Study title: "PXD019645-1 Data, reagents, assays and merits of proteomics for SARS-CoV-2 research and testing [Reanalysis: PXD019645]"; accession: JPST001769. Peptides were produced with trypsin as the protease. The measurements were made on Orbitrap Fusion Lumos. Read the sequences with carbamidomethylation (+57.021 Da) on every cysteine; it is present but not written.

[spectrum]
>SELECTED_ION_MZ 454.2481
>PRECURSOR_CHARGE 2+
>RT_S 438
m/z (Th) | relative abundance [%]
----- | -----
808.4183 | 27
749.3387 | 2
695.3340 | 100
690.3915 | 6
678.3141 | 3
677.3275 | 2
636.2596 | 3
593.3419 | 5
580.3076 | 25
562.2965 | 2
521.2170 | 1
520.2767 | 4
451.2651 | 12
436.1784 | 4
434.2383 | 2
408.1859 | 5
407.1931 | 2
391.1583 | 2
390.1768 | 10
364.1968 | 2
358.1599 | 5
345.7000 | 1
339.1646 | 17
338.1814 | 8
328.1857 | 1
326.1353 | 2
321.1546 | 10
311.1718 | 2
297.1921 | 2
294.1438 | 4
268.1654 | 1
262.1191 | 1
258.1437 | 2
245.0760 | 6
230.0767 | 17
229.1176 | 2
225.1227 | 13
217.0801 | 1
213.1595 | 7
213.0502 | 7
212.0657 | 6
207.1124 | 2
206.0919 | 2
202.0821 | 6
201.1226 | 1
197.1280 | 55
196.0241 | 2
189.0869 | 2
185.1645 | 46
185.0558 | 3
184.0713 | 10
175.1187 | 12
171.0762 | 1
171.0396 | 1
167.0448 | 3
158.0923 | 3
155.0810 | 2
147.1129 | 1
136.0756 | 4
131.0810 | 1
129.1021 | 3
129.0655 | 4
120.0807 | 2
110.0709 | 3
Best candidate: VIDEIYR, 50%; VLDELYR, 50%
Peaks accounted for for the leading candidate: 175.1187 is y1 | 338.1814 is y2 | 451.2651 is y3 | 580.3076 is y4 | 695.3340 is y5 | 808.4183 is y6 | 213.1595 is b2 | 328.1857 is b3 | 158.0923 is y1-NH3 | 321.1546 is y2-NH3 | 434.2383 is y3-NH3 | 562.2965 is y4-H2O | 677.3275 is y5-H2O | 678.3141 is y5-NH3 | 339.1646 is y5-H2O 2+ | 185.1645 is a2 | 201.1226 is internal ID-CO | 217.0801 is internal DE-CO | 229.1176 is internal ID | 245.0760 is internal DE | 358.1599 is internal IDE | 136.0756 is immonium Y